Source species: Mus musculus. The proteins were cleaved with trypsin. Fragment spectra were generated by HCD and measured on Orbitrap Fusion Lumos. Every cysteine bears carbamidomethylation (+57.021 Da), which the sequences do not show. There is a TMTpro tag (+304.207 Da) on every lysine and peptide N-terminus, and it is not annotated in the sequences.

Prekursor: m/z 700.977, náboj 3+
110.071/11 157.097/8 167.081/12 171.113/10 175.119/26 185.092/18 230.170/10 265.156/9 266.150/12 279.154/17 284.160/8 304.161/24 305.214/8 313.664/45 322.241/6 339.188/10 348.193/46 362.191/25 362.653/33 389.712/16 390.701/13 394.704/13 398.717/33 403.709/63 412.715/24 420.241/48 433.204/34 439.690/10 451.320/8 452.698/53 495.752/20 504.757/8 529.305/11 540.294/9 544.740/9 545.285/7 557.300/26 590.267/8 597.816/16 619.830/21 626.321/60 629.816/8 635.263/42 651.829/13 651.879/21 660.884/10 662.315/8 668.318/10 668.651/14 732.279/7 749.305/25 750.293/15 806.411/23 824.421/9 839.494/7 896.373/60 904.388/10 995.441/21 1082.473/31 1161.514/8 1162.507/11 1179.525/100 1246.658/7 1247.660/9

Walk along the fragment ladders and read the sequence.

For the precursor at m/z 700.977 in charge state 3+, the neutral mass is 2099.909 Da.

y-ion series, C-terminus onward, starting at 19.018 (water plus a proton):
y1 175.119: +156.101 = R
y2 304.161: +129.042 = E
y3 433.204: +129.043 = E
y5 635.263: +202.059 = perhaps A + M, or D + S (order unknown)
y6 749.305: +114.042 = N
y7 896.373: +147.068 = F
y8 995.441: +99.068 = V
y9 1082.473: +87.032 = S
y10 1179.525: +97.052 = P
MH+ - last y ion: 921.39 = residues left unassigned

From a start of one proton (1.007), the b ions read from the N-terminal end:
b1 420.241: +419.234 = D with the terminal +304.21
b2 557.300: +137.059 = H

From b 557.300, y 1179.525 and the neutral mass: 365.10 = residues left unassigned

What the steps support is DH{365.10}PSVFN{202.059}EER; they leave the rest open.

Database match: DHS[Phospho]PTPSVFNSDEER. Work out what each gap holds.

365.10: S[Phospho]PT, 365.099 by calculation
202.059: SD, 202.059 by calculation
Whole peptide: calculated 2099.912 Da, measured 2099.909.

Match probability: 99%
Peak identities: imm H = 110.071, internal PS-CO = 157.097, internal PS-H2O = 167.081, y1 = 175.119, internal PS = 185.092, internal PSV-H2O = 266.150, b2(2+) = 279.154, internal PSV = 284.160, y2 = 304.161, cleaved tag = 305.214, b3-H3PO4(2+) = 313.664, b4-H3PO4(2+) = 362.191, b3(2+) = 362.653, b5-H3PO4(2+) = 412.715, b1 = 420.241, y3 = 433.204, y7-H2O(2+) = 439.690, b5-H2O(2+) = 452.698, b7-H3PO4(2+) = 504.757, a2 = 529.305, b7-H2O(2+) = 544.740, b2 = 557.300, y10(2+) = 590.267, b3-H3PO4 = 626.321, y5 = 635.263, precursor-H3PO4(3+) = 668.318, precursor-H3PO4(3+) isotope = 668.651, y6-NH3 = 732.279, y6 = 749.305, b5-H3PO4 = 824.421, y7 = 896.373, b5-H2O = 904.388, y8 = 995.441, y9 = 1082.473, y10-H2O = 1161.514, y10-NH3 = 1162.507, y10 = 1179.525